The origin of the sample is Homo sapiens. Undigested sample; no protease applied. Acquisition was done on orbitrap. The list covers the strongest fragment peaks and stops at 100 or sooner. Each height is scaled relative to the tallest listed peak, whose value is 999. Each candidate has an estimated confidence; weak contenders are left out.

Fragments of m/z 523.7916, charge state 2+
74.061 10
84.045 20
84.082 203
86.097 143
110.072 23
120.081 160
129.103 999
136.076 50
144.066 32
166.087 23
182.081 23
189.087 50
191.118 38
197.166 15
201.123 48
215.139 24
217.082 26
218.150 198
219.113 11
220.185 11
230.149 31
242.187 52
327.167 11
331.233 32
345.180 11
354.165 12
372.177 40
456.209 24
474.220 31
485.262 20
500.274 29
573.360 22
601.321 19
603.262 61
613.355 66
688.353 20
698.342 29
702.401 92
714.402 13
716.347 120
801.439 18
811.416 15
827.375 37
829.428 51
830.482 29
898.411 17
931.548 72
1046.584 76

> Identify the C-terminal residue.
That is alanine (A).

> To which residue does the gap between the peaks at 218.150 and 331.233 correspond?
Observed difference: 113.083. Matching residue: leucine or isoleucine (L/I). Residue mass: 113.084.

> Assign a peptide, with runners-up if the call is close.
DTKEEILKA (99%)

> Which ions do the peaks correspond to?
  218.150 y2
  331.233 y3
  573.360 y5
  702.401 y6
  931.548 y8
  217.082 b2
  345.180 b3
  474.220 b4
  603.262 b5
  716.347 b6
  829.428 b7
  201.123 y2-NH3
  327.167 b3-H2O
  456.209 b4-H2O
  698.342 b6-H2O
  811.416 b7-H2O
  189.087 a2
  688.353 a6
  801.439 a7
  354.165 internal EEI-H2O
  372.177 internal EEI
  485.262 internal EEIL
  500.274 internal KEEI
  74.061 imm T
  84.045 imm E-H2O
  84.082 imm K-NH3
  86.097 imm L/I